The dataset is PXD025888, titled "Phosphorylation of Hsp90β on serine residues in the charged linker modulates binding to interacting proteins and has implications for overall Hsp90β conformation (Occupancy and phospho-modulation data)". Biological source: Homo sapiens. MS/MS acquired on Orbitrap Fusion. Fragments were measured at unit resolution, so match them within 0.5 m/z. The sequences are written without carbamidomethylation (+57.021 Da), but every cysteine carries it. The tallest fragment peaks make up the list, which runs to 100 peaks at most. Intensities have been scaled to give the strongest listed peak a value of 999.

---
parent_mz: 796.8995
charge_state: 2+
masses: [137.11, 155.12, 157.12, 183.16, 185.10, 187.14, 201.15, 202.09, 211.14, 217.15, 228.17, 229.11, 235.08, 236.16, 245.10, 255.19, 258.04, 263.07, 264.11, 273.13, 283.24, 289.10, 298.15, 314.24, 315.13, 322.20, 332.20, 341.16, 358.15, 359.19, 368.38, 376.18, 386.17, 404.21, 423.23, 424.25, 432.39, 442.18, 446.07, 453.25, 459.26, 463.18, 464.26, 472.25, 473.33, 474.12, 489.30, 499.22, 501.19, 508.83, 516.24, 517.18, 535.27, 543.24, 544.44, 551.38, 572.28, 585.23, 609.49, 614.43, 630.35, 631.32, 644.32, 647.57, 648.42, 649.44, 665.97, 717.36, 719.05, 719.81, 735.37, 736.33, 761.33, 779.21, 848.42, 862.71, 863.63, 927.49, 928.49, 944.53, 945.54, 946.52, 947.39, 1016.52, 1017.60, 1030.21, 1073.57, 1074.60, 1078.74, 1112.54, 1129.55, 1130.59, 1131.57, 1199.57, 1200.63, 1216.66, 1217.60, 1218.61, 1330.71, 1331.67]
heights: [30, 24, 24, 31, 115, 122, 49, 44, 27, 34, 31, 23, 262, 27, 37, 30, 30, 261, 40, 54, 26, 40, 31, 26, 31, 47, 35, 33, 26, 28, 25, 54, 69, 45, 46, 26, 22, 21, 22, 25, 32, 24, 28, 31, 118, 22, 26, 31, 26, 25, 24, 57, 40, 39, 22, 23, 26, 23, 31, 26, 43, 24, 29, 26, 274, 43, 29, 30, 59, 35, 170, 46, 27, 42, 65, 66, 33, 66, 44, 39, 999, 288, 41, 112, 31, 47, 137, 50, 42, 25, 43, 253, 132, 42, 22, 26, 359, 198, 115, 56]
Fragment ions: 185.10 (y1); 322.20 (y2); 423.23 (y3); 551.38 (y4); 648.42 (y5); 735.37 (y6); 848.42 (y7); 945.54 (y8); 473.33 (y8(2+)); 1016.52 (y9); 1073.57 (y10); 1130.59 (y11); 1217.60 (y12); 1330.71 (y13); 263.07 (b2); 376.18 (b3); 463.18 (b4); 1112.54 (y11-18); 1199.57 (y12-18); 245.10 (b2-18); 358.15 (b3-18); 235.08 (a2); 649.44 (y5 13C); 736.33 (y6 13C); 946.52 (y8 13C); 1017.60 (y9 13C); 1074.60 (y10 13C); 1131.57 (y11 13C); 1218.61 (y12 13C); 1331.67 (y13 13C)
Best hit: MMLSGGAPLSPQTHR[+10.0083] (0.99)
Formula: C60[13C]6H111N17[15N]4O20S2
Calculated mass: 1591.7838 Da
Cleavages seen: 13 of 14
Source protein: Long-chain-fatty-acid--CoA ligase 4 (ACSL4, O60488)
Protein's organism: Homo sapiens
Neutral mass: 1591.784 Da